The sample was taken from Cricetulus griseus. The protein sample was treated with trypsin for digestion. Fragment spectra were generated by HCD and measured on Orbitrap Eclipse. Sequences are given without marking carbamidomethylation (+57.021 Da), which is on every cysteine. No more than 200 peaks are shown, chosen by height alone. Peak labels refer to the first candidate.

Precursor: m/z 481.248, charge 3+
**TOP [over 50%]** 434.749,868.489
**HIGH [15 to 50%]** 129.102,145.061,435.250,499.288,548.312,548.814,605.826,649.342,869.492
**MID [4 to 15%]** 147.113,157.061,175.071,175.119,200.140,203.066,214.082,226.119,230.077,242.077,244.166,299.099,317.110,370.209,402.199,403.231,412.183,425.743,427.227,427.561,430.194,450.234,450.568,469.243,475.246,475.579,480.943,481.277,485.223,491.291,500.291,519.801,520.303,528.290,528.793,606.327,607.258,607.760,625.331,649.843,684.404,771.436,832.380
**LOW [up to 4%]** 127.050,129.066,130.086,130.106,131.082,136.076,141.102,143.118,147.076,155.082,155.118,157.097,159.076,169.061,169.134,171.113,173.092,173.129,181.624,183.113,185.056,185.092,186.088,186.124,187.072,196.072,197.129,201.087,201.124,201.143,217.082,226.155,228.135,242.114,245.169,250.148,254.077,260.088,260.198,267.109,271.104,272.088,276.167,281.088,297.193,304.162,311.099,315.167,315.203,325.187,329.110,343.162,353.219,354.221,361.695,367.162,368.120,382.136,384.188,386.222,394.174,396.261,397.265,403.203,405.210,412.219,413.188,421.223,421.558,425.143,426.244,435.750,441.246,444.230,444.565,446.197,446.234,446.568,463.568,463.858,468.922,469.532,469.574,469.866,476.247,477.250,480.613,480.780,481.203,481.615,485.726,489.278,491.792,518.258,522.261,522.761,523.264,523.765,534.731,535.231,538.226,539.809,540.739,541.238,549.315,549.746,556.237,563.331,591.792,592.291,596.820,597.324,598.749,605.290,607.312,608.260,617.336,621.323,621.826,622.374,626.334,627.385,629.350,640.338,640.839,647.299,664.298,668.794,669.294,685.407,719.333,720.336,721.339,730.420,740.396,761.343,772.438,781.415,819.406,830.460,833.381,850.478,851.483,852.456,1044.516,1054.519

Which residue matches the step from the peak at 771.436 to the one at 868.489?
It works out to 97.053, which fits proline (P) (residue mass 97.053).

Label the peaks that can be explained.
147.11 y1 +K, 244.17 y2 +P, 315.20 y3 +A, 499.29 y5 +PS, 250.15 y5++, 627.39 y6 +K, 684.40 y7 +G, 771.44 y8 +S, 386.22 y8++, 868.49 y9 +P, 434.75 y9++, 491.29 y10++ +L, 519.80 y11++ +G, 548.31 y12++ +G, 605.83 y13++ +D, 649.34 y14++ +S, 145.06 b2 +GS, 129.10 y1-H2O, 130.09 y1-NH3, 226.16 y2-H2O, 297.19 y3-H2O, 850.48 y9-H2O, 425.74 y9-H2O++, 596.82 y13-H2O++, 640.34 y14-H2O++, 127.05 b2-H2O, 214.08 b3-H2O, 329.11 b4-H2O, 556.24 b7-H2O, 475.25 precursor-H2O+++, 131.08 internal SA-CO, 143.12 internal GL-CO, 147.08 internal SS-CO, 157.06 internal SS-H2O, 157.10 internal PS-CO, 159.08 internal SA, 171.11 internal GL, 175.07 internal SS, 185.06 internal SD-H2O, 185.09 internal PS, 186.12 internal GK, 203.07 internal SD, 230.08 internal DGG, 242.08 internal SDG-H2O, 242.11 internal PSG, 260.09 internal SDG, 317.11 internal SDGG, 325.19 internal GGLP, 370.21 internal PSGK, 130.11 y1-H2O isotope, 245.17 y2 isotope, 426.24 y9-H2O++ isotope, 435.25 y9++ isotope, 435.75 y9++ 2nd isotope, 475.58 precursor-H2O+++ isotope, 491.79 y10++ isotope, 500.29 y5 isotope, 520.30 y11++ isotope, 548.81 y12++ isotope, 549.32 y12++ 2nd isotope, 597.32 y13-H2O++ isotope, 606.33 y13++ isotope, 640.84 y14-H2O++ isotope, 649.84 y14++ isotope, 685.41 y7 isotope, 772.44 y8 isotope, 851.48 y9-H2O isotope, 869.49 y9 isotope

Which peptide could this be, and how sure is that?
GSSDGGLPSGKPSAPK, very strong
Looks chimeric with: NIDEHANEDVER, 3+, precursor 480.88. Ions: 175.12 y1, 228.14 b2, 304.16 y2, 343.16 b3, 403.23 y3, 518.26 y4, 647.30 y5, 761.34 y6, 832.38 y7